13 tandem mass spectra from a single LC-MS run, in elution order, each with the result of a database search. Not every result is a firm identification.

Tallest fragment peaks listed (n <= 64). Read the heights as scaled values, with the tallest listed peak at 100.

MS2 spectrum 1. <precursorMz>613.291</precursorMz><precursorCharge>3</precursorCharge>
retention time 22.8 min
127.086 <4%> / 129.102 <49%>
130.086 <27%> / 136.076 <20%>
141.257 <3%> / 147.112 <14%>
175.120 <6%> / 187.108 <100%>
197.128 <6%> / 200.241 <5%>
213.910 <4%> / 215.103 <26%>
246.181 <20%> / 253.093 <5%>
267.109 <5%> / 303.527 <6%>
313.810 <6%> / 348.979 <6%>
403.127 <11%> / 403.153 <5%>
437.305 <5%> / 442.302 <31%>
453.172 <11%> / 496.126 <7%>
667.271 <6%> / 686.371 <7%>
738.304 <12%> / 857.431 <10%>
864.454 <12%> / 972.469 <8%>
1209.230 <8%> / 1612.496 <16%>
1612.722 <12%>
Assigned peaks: 147.112 y1+ | 246.181 y2+ | 442.302 y4+ | 686.371 y6+ | 857.431 y8+ | 972.469 y9+ | 215.103 b2+ | 667.271 b6+ | 738.304 b7+ | 129.102 y1-H2O+ | 130.086 y1-NH3+ | 187.108 a2+ | 197.128 internal PV | 253.093 internal DH | 267.109 internal HE | 453.172 internal ADHE
Peptide candidates:
#1 DVADHEAKN[+0.9840]GNDEPVVK | 85%
Modifications: deamidation on N9; Bonds covered: 9 of 16

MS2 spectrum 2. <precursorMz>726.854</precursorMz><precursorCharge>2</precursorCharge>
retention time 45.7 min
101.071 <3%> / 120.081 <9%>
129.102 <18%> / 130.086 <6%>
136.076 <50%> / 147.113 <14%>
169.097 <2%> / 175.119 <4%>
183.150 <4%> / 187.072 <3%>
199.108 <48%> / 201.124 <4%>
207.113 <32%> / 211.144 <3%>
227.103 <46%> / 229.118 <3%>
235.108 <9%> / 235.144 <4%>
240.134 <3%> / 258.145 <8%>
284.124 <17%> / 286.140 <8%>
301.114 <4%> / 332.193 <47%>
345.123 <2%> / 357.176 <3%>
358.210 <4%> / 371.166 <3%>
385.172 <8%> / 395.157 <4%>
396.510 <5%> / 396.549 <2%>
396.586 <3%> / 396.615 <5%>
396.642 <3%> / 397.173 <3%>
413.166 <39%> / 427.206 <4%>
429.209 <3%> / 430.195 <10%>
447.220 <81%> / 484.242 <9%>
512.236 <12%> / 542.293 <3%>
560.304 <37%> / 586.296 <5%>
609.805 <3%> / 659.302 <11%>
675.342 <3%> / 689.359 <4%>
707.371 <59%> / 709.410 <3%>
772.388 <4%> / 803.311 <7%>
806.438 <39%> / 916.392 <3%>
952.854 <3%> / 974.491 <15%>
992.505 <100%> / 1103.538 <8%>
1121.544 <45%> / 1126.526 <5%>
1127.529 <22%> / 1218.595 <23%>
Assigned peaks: 147.113 y1+ | 332.193 y3+ | 447.220 y4+ | 560.304 y5+ | 707.371 y6+ | 806.438 y7+ | 992.505 y9+ | 1121.544 y10+ | 1218.595 y11+ | 609.805 y11++ | 235.108 b2+ | 129.102 y1-H2O+ | 130.086 y1-NH3+ | 258.145 y2-NH3+ | 429.209 y4-H2O+ | 430.195 y4-NH3+ | 974.491 y9-H2O+ | 1103.538 y10-H2O+ | 207.113 a2+ | 169.097 internal AP | 187.072 internal EG | 199.108 internal PE-CO | 201.124 internal EV-CO | 227.103 internal PE | 229.118 internal EV | 284.124 internal PEG | 286.140 internal GEV | 301.114 internal N[+0.9840]GQ | 413.166 internal PEGE | 512.236 internal PEGEV | 659.302 internal PEGEVF | 101.071 Q immonium | 120.081 F immonium | 136.076 Y immonium
Peptide candidates:
#1 YAPEGEVFLN[+0.9840]GQK | 99%
Modifications: deamidation on N10; Bonds covered: 9 of 12

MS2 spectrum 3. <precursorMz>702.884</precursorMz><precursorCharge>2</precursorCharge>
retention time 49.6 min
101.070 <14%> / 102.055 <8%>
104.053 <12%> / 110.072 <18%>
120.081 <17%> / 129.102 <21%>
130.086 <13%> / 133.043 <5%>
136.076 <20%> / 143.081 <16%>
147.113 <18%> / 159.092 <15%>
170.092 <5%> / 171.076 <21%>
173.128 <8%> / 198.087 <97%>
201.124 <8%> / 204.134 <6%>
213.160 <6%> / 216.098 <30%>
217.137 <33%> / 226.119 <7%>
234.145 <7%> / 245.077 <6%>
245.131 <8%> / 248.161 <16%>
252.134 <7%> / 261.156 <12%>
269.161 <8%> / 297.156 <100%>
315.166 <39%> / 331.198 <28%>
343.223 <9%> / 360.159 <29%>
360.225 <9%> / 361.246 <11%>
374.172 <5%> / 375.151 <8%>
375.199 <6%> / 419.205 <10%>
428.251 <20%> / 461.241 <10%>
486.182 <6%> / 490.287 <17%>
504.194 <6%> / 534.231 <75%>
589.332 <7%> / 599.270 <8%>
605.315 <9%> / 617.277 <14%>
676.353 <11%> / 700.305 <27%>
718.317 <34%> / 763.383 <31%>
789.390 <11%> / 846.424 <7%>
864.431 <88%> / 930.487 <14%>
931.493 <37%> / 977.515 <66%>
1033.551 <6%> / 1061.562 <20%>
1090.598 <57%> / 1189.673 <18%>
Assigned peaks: 147.113 y1+ | 248.161 y2+ | 361.246 y3+ | 490.287 y4+ | 605.315 y5+ | 676.353 y6+ | 763.383 y7+ | 864.431 y8+ | 977.515 y9+ | 1090.598 y10+ | 1189.673 y11+ | 216.098 b2+ | 315.166 b3+ | 428.251 b4+ | 129.102 y1-H2O+ | 130.086 y1-NH3+ | 846.424 y8-H2O+ | 198.087 b2-H2O+ | 297.156 b3-H2O+ | 173.128 internal TV-CO | 201.124 internal TV | 213.160 internal VL | 245.077 internal DE | 375.151 internal TSAD | 102.055 E immonium
Peptide candidates:
#1 [+57.0215]-GTVLLTSADELTK | 70%

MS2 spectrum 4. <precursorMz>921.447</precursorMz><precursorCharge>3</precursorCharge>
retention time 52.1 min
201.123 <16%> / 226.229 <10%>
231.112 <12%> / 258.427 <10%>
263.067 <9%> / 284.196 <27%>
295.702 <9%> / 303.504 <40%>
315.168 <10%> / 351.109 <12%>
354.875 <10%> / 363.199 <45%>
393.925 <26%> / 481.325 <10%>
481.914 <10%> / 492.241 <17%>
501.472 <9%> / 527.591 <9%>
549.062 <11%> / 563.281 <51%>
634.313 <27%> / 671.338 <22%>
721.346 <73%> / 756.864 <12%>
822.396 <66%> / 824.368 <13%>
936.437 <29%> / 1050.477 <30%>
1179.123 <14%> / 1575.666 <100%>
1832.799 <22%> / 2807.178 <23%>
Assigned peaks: 363.199 y3+ | 492.241 y4+ | 563.281 y5+ | 634.313 y6+ | 721.346 y7+ | 822.396 y8+ | 936.437 y9+ | 1050.477 y10+ | 284.196 b3+ | 201.123 internal SL | 315.168 internal NSL
Peptide candidates:
#1 GIIADQNSLIIN[+0.9840]GSNSNNNTSAAESTR | 50%
#2 GIIADQN[+0.9840]SLIINGSNSNNNTSAAESTR | 10%
#3 GIIADQNSLIINGSN[+0.9840]SNNNTSAAESTR | 10%
#4 GIIADQNSLIINGSNSN[+0.9840]NNTSAAESTR | 5%

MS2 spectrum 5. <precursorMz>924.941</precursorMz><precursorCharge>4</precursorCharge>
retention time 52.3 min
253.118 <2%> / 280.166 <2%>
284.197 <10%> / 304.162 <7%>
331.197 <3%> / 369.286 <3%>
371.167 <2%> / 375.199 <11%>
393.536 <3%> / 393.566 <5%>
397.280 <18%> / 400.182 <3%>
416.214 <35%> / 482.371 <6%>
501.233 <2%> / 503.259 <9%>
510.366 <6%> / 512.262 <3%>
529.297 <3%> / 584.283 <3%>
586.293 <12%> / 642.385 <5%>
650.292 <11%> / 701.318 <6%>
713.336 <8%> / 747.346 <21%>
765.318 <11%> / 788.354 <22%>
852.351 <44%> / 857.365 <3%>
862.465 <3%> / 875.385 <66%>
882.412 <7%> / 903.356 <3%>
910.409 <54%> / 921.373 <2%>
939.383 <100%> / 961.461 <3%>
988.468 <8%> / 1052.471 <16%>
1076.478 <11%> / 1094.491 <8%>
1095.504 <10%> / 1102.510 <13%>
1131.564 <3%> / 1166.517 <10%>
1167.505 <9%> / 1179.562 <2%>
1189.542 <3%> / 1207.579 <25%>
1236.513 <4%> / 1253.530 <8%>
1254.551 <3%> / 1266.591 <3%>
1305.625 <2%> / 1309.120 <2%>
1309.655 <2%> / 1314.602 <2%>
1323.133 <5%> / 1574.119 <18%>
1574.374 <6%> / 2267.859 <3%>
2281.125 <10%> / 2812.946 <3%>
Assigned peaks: 304.162 y2+ | 375.199 y3+ | 503.259 y4+ | 650.292 y5+ | 765.318 y6+ | 852.351 y7+ | 939.383 y8+ | 1052.471 y9+ | 1166.517 y10+ | 584.283 b4+ | 747.346 b5+ | 910.409 b6+ | 1094.491 b8+ | 1207.579 b9+ | 586.293 y5-CH4SO+ | 701.318 y6-CH4SO+ | 788.354 y7-CH4SO+ | 875.385 y8-CH4SO+ | 921.373 y8-H2O+ | 988.468 y9-CH4SO+ | 1102.510 y10-CH4SO+ | 1189.542 y11-CH4SO+ | 1236.513 y11-NH3+ | 1076.478 b8-H2O+ | 1131.564 b20-H2O++ | 882.412 a6+ | 1095.504 b8+ 13C
Peptide candidates:
#1 RYTYYYPSIVTTRPLSSSGSYSNLSSDM[+15.9949]QAER with an M+1 precursor | 85%
Modifications: oxidation on M28; Bonds covered: 14 of 31

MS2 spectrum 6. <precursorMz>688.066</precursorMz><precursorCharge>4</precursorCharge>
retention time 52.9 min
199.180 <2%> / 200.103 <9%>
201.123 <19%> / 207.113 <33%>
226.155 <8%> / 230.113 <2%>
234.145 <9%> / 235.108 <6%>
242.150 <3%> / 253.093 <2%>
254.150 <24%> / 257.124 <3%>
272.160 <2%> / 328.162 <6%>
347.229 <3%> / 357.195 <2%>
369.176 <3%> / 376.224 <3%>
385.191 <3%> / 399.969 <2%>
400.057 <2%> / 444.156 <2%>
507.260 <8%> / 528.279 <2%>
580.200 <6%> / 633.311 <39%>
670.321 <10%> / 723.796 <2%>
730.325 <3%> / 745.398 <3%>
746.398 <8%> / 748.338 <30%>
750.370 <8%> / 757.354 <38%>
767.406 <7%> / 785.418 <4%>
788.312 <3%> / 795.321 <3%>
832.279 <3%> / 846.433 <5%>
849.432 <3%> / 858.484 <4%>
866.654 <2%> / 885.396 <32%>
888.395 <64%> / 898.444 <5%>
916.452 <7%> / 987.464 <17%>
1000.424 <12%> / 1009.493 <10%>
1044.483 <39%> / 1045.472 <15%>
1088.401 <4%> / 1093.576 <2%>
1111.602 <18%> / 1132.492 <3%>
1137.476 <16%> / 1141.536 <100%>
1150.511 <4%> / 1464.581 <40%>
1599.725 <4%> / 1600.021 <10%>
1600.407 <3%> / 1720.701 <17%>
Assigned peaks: 633.311 y5+ | 748.338 y6+ | 885.396 y7+ | 1000.424 y8+ | 1137.476 y9+ | 1464.581 y12+ | 1720.701 y15+ | 201.123 b2+ | 272.160 b3+ | 528.279 b5+ | 785.418 b8+ | 916.452 b9+ | 730.325 y6-H2O+ | 723.796 y12-H2O++ | 788.312 y13-NH3++ | 254.150 b3-H2O+ | 767.406 b8-H2O+ | 898.444 b9-H2O+ | 242.150 internal IGA | 257.124 internal GAQ | 328.162 internal AQQ | 580.200 internal PDDHD
Peptide candidates:
#1 TVAQQLGSMIGAQPDDHDHN[+0.9840]GQSWR | 99%
Modifications: deamidation on N20; Bonds covered: 12 of 24

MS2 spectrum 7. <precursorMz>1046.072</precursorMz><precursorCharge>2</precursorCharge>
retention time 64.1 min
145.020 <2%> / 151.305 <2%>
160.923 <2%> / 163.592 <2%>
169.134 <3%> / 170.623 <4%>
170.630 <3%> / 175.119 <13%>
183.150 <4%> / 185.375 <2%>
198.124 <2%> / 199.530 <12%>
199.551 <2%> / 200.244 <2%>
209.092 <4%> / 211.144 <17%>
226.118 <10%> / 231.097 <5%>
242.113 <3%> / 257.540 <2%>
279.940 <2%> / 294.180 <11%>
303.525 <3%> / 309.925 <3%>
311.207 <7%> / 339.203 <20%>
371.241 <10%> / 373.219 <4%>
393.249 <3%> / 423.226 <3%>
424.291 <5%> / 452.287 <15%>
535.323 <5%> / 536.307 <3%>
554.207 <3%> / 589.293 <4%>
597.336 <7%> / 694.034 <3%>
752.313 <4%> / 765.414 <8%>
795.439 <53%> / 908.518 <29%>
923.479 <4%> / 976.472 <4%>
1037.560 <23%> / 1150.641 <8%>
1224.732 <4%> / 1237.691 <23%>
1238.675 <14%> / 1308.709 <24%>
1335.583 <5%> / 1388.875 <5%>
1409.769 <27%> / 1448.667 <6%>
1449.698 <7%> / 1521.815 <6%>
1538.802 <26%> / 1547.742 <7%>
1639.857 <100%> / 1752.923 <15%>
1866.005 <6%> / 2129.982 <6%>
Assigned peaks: 175.119 y1+ | 371.241 y3+ | 597.336 y5+ | 795.439 y7+ | 908.518 y8+ | 1037.560 y9+ | 1150.641 y10+ | 1237.691 y11+ | 1308.709 y12+ | 1409.769 y13+ | 1538.802 y14+ | 1639.857 y15+ | 1752.923 y16+ | 1866.005 y17+ | 226.118 b2+ | 339.203 b3+ | 452.287 b4+ | 535.323 b5-H2O+ | 765.414 b7-H2O+ | 923.479 b9-H2O+ | 198.124 a2+ | 311.207 a3+ | 424.291 a4+ | 183.150 internal PL-CO | 211.144 internal PL | 231.097 internal TE | 423.226 internal PEPV
Peptide candidates:
#1 [+57.0215]-APLITETASLELPTPEPVR | 60%

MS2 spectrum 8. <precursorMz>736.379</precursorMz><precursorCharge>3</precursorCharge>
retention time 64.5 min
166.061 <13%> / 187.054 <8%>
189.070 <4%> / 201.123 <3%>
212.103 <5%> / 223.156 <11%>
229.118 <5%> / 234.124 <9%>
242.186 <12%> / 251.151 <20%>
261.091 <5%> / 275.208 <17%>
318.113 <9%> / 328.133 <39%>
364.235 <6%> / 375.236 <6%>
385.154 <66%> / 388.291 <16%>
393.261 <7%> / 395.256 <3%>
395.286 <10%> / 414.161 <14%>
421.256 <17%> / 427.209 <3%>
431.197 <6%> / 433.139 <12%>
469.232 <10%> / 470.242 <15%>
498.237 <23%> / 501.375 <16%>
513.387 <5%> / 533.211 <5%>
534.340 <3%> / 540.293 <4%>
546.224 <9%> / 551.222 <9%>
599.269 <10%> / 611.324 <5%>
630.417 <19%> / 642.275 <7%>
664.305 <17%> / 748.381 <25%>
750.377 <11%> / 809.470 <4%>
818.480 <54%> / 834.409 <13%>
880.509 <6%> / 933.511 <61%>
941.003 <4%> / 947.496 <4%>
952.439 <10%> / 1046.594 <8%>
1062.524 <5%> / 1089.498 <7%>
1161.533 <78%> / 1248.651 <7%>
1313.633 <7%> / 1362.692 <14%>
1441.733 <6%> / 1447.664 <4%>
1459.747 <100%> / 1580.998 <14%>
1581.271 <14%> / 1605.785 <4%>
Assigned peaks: 275.208 y2+ | 388.291 y3+ | 501.375 y4+ | 630.417 y5+ | 818.480 y7+ | 933.511 y8+ | 1046.594 y9+ | 1248.651 y11+ | 1362.692 y12+ | 1459.747 y13+ | 328.133 b3+ | 385.154 b4+ | 498.237 b5+ | 611.324 b6+ | 748.381 b7+ | 1161.533 b11+ | 1441.733 y13-H2O+ | 187.054 a2+ | 470.242 a5+ | 189.070 internal GM | 201.123 internal DI-CO | 212.103 internal PN | 223.156 internal IH-CO | 229.118 internal DI | 242.186 internal LK | 251.151 internal IH | 261.091 internal ME | 318.113 internal GME | 364.235 internal IIH | 414.161 internal PNSD | 421.256 internal GIIH | 431.197 internal GMEI | 433.139 internal DGME | 642.275 internal PNSDID
Peptide candidates:
#1 C[+39.9949]ALGIIHPNSDIDGMEILKK | 70%

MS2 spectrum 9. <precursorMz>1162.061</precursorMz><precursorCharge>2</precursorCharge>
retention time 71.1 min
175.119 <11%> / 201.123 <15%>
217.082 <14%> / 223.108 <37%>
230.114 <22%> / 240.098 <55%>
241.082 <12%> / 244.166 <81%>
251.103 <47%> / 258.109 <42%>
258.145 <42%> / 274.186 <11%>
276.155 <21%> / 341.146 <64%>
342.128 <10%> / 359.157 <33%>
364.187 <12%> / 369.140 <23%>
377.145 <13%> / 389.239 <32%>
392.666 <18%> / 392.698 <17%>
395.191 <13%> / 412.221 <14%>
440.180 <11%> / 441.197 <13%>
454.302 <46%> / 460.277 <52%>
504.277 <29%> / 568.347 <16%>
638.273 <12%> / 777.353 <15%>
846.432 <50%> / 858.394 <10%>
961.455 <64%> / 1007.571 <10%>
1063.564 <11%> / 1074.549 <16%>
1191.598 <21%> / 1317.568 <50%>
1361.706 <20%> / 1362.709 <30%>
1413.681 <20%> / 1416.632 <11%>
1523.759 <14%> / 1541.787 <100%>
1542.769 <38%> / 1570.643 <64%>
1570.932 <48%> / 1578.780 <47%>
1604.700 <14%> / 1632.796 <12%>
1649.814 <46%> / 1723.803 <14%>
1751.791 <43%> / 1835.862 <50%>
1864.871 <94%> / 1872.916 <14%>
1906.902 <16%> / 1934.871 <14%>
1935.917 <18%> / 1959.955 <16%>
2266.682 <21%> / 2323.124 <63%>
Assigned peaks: 244.166 y2+ | 454.302 y4+ | 568.347 y5+ | 1191.598 y10+ | 1361.706 y12+ | 1864.871 y17+ | 258.109 b2+ | 359.157 b3+ | 240.098 b2-H2O+ | 241.082 b2-NH3+ | 341.146 b3-H2O+ | 342.128 b3-NH3+ | 441.197 b4-NH3+ | 230.114 a2+ | 1362.709 y12+ 13C
Peptide candidates:
#1 QETVSEATDGIEAEFFNPIPK with an M+1 precursor | 90%
Modifications: none; Bonds covered: 8 of 20

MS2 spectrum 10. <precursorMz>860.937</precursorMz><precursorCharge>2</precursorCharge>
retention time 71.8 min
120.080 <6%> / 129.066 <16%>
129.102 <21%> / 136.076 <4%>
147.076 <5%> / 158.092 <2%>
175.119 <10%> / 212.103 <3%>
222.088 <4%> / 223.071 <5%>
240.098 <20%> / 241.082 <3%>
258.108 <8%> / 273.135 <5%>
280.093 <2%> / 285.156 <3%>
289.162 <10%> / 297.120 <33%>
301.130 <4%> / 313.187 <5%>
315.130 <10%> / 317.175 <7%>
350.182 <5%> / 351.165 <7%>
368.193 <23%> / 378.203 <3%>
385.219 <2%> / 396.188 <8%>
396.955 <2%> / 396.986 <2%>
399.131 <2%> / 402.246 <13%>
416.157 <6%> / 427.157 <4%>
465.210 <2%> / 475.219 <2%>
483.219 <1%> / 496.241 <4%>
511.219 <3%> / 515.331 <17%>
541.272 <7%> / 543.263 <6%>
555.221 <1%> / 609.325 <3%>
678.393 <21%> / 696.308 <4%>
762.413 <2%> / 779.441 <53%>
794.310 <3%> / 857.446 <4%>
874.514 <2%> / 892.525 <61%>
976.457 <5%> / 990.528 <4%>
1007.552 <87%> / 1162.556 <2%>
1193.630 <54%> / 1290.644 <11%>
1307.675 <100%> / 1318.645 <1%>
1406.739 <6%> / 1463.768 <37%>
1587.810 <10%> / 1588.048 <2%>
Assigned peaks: 175.119 y1+ | 289.162 y2+ | 402.246 y3+ | 515.331 y4+ | 678.393 y5+ | 779.441 y6+ | 892.525 y7+ | 1007.552 y8+ | 1193.630 y9+ | 1307.675 y10+ | 1406.739 y11+ | 1463.768 y12+ | 258.108 b2+ | 315.130 b3+ | 158.092 y1-NH3+ | 385.219 y3-NH3+ | 762.413 y6-NH3+ | 874.514 y7-H2O+ | 990.528 y8-NH3+ | 1290.644 y10-NH3+ | 240.098 b2-H2O+ | 241.082 b2-NH3+ | 297.120 b3-H2O+ | 396.188 b4-H2O+ | 511.219 b5-NH3+ | 696.308 b6-H2O+ | 273.135 internal NW-CO | 285.156 internal QGV | 301.130 internal NW | 378.203 internal ITY | 416.157 internal NWD | 136.076 Y immonium
Peptide candidates:
#1 EQGVNWDITYLLNR | 99%
Modifications: none; Bonds covered: 12 of 13

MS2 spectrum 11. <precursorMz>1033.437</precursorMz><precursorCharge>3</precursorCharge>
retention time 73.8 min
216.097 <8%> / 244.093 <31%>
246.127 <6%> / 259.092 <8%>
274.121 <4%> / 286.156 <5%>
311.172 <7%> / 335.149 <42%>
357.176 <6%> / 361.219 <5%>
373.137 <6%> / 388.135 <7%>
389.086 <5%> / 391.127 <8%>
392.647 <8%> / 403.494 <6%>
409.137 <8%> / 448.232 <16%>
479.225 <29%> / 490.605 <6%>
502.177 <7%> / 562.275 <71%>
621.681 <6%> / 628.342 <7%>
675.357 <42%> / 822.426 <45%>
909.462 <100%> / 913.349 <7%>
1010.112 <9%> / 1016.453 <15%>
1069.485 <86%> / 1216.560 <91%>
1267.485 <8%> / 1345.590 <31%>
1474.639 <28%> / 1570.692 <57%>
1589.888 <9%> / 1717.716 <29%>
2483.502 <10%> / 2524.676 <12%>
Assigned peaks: 335.149 y2+ | 448.232 y3+ | 562.275 y4+ | 675.357 y5+ | 822.426 y6+ | 909.462 y7+ | 1069.485 y8+ | 1216.560 y9+ | 1345.590 y10+ | 1474.639 y11+ | 1717.716 y13+ | 409.137 b4+ | 1267.485 b11+ | 244.093 b3-H2O+ | 391.127 b4-H2O+ | 246.127 internal C[+57.0215]I-CO | 259.092 internal EE | 274.121 internal C[+57.0215]I | 357.176 internal INE | 373.137 internal NEE | 388.135 internal EEE | 502.177 internal NEEE
Peptide candidates:
#1 SSSM[+15.9949]VDNEQC[+57.0215]IINEEEFC[+57.0215]SFLNIC[+57.0215]R with an M+1 precursor | 95%
Modifications: oxidation on M4, carbamidomethylation on C10, carbamidomethylation on C18 and carbamidomethylation on C24; Bonds covered: 13 of 24

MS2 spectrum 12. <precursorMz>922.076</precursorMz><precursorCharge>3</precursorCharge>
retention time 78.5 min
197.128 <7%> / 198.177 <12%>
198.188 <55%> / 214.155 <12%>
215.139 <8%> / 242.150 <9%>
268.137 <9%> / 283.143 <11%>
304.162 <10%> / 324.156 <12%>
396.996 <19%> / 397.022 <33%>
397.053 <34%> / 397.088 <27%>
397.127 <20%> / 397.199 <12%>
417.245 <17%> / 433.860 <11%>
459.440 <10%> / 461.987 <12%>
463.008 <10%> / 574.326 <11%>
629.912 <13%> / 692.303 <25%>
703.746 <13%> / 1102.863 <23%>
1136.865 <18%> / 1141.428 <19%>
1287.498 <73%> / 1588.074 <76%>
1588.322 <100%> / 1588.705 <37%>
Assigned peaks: 304.162 y2+ | 417.245 y3+ | 692.303 y5+ | 1287.498 y10+ | 242.150 b2+ | 214.155 a2+
Peptide candidates:
#1 QLPPEYPC[+57.0215]ITIYFSDMDC[+57.0215]DLER with an M+2 precursor | 60%

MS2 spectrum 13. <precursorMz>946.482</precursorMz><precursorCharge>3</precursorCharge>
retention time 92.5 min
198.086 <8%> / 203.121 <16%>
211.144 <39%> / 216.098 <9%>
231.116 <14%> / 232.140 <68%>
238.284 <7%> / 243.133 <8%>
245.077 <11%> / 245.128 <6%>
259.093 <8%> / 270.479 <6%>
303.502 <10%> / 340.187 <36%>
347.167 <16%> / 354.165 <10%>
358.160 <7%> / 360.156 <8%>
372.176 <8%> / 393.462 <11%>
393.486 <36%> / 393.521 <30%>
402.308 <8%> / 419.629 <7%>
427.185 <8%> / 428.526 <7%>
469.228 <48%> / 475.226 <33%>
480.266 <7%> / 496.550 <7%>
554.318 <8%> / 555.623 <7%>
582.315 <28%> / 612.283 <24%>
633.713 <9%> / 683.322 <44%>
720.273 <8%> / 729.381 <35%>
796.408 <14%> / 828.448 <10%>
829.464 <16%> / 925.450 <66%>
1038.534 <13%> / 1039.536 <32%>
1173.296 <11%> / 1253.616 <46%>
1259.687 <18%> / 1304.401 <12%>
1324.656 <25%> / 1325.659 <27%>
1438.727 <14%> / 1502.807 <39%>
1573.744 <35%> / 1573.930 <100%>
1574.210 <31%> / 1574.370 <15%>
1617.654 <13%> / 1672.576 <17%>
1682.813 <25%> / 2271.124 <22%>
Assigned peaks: 232.140 y2+ | 347.167 y3+ | 475.226 y4+ | 612.283 y5+ | 683.322 y6+ | 796.408 y7+ | 925.450 y8+ | 1038.534 y9+ | 1253.616 y11+ | 1324.656 y12+ | 211.144 b2+ | 340.187 b3+ | 469.228 b4+ | 582.315 b5+ | 729.381 b6+ | 828.448 b7+ | 554.318 a5+ | 198.086 internal QS-H2O | 216.098 internal QS | 243.133 internal IE | 245.077 internal DE | 259.093 internal EE | 354.165 internal IEE-H2O | 358.160 internal IDE | 372.176 internal IEE | 1325.659 y12+ 13C
Peptide candidates:
#1 PIEELFVQSIDELASQIELAHQN[+0.9840]GR | 99%
Modifications: deamidation on N23; Bonds covered: 16 of 24

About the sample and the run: The biological material was derived from Schistosoma mansoni. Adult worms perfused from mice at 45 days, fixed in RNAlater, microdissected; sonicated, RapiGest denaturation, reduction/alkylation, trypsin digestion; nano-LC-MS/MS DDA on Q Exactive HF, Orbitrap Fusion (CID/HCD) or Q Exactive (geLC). The sample: material: esophageal fragment; time: adult, 45 days after mouse infection. Enzyme used for proteolysis: trypsin.